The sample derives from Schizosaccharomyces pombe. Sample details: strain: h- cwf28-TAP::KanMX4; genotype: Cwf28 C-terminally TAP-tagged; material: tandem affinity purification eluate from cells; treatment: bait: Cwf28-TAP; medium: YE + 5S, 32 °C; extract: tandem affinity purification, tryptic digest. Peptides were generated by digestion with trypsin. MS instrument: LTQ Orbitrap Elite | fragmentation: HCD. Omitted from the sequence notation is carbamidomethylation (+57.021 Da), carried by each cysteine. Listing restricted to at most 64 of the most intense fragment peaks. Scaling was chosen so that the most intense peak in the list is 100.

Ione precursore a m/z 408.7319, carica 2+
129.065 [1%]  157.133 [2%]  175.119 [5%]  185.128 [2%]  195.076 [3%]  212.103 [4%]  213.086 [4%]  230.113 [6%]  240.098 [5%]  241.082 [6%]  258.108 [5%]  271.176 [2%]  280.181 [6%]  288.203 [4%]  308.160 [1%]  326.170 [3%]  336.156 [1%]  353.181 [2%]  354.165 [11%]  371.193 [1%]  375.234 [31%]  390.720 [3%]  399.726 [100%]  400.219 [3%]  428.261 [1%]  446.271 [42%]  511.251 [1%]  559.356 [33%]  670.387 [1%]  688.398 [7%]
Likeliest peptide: QELASLR
Confidence: 0.99
Modified residues: none | Formula: C34H61N11O12 | Monoisotopic mass: 815.4501 Da | Source protein: Large ribosomal subunit protein uL29 (rpl35, O74904) | Residues whose order the peaks leave open: none
Assigned peaks: 157.133 internal LA-CO | 175.119 y1 | 185.128 internal LA | 230.113 a2 | 240.098 b2-H2O | 241.082 b2-NH3 | 258.108 b2 | 271.176 y2-NH3 | 280.181 y5 2+ | 288.203 y2 | 353.181 b3-H2O | 354.165 b3-NH3 | 371.193 b3 | 375.234 y3 | 399.726 p-H2O 2+ | 400.219 p-NH3 2+ | 428.261 y4-H2O | 446.271 y4 | 511.251 b5-H2O | 559.356 y5 | 670.387 y6-H2O | 688.398 y6